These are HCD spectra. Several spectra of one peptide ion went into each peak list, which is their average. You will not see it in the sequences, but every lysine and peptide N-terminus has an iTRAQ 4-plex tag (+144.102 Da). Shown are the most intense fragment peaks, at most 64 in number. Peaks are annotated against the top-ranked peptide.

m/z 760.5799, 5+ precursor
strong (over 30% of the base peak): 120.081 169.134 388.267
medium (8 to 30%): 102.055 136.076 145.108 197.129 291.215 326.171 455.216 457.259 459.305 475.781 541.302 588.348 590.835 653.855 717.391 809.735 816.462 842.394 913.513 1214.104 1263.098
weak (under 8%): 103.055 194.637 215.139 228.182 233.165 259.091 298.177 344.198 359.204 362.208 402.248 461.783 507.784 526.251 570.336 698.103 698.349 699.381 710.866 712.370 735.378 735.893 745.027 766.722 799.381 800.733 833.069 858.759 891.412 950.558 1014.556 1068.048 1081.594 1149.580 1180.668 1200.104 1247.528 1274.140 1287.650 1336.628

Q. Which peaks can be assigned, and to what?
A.
- 388.267: y2
- 120.081: imm F
- 169.134: internal-PV-CO
- 913.513: y7
- 717.391: y5
- 457.259: y7++
- 1214.104: b19-H3PO4++
- 459.305: y3
- 197.129: internal-PV
- 842.394: b19+++
- 291.215: y1
- 541.302: b7++
- 136.076: imm Y
- 326.171: internal-PVE
- 588.348: y4
- 1263.098: b19++
- 590.835: b8++
- 653.855: b10-H3PO4++
- 102.055: imm E
- 475.781: b6++
- 816.462: y6
- 145.108: tag ion
- 455.216: internal-PVEE
- 799.381: b18+++
- 745.027: b17+++
- 194.637: y2++
- 1068.048: b17-H3PO4++
- 570.336: y4-H2O
- 215.139: internal-LT
- 699.381: y5-H2O
- 1149.580: b18-H3PO4++
- 1081.594: b7
- 402.248: b5++
- 526.251: internal-PVEEA
- 344.198: internal-FLT-H2O
- 507.784: y8++
- 259.091: internal-EE
- 1180.668: b8
- 359.204: b2
- 950.558: b6
- 891.412: b20+++
- 1336.628: b20++
- 298.177: internal-TPV
- 1014.556: y8
- 362.208: internal-FLT

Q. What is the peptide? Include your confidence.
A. VDKATFMVGS(ph)YGPRPEEYEFLTPVEEAPK
How sure: 0.99

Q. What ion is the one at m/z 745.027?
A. For m/z 745.027, the assignment is b17+++: the first 17 residues (VDKATFMVGSYGPRPEE), charge 3+.

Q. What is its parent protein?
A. Rho GDP-dissociation inhibitor 2 (Arhgdib, Q61599), residues 135 to 163.